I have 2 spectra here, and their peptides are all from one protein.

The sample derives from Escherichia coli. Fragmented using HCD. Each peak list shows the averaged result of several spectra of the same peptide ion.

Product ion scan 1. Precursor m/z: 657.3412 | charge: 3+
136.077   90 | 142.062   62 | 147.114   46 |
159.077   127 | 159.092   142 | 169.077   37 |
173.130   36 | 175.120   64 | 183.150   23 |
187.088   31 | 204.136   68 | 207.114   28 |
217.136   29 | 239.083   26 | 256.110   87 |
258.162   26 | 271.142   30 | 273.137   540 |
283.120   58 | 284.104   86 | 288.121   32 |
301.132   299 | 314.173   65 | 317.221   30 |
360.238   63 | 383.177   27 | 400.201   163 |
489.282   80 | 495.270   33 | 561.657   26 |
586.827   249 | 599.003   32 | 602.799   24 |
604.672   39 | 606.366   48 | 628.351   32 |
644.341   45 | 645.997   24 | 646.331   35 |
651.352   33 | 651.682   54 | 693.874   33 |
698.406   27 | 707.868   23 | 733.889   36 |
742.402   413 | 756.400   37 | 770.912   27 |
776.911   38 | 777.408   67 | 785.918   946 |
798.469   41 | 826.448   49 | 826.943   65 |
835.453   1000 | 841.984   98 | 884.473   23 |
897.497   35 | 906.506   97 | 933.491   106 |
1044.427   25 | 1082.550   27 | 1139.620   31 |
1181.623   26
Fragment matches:
175.120 y1
360.238 y3
489.282 y4
586.827 y10^2
644.341 y11^2
693.874 y12^2
742.402 y13^2
785.918 y14^2
835.453 y15^2
301.132 b2
400.201 b3
733.889 y13-NH3^2
776.911 y14-H2O^2
777.408 y14-NH3^2
826.448 y15-H2O^2
826.943 y15-NH3^2
283.120 b2-H2O
284.104 b2-NH3
383.177 b3-NH3
273.137 a2
159.092 imm W
ID: NWVSPVDAIVERDEKGR
Match confidence: near certain

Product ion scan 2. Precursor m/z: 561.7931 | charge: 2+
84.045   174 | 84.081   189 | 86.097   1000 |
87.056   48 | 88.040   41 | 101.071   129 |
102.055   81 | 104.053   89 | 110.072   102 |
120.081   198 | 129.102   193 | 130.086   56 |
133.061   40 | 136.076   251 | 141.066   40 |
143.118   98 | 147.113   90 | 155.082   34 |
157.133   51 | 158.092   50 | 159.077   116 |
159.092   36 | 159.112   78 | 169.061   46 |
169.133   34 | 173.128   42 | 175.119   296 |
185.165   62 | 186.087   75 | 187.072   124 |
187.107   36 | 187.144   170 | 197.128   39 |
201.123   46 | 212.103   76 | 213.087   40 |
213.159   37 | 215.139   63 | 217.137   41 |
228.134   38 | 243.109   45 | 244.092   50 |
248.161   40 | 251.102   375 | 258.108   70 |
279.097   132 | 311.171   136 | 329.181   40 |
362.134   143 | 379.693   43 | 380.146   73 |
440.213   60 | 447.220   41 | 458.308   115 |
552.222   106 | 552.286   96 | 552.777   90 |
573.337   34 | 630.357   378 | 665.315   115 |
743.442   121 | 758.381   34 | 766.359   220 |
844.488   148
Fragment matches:
175.119 y1
458.308 y4
573.337 y5
630.357 y6
743.442 y7
844.488 y8
279.097 b2
380.146 b3
158.092 y1-NH3
362.134 b3-H2O
88.040 a1
251.102 a2
185.165 internal VI-CO
187.144 internal TI-CO
197.128 internal TI-H2O
213.159 internal VI
215.139 internal TI
86.097 imm L/I
136.076 imm Y
ID: N[Deamidated]YTIGDVIAR
Match confidence: near certain

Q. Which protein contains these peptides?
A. Leucine--tRNA ligase (leuS, P07813).

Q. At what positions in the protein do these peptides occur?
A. NYTIGDVIAR (55-64), NWVSPVDAIVERDEKGR (584-600).

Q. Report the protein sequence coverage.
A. Of 860 residues, they cover 27 (3%).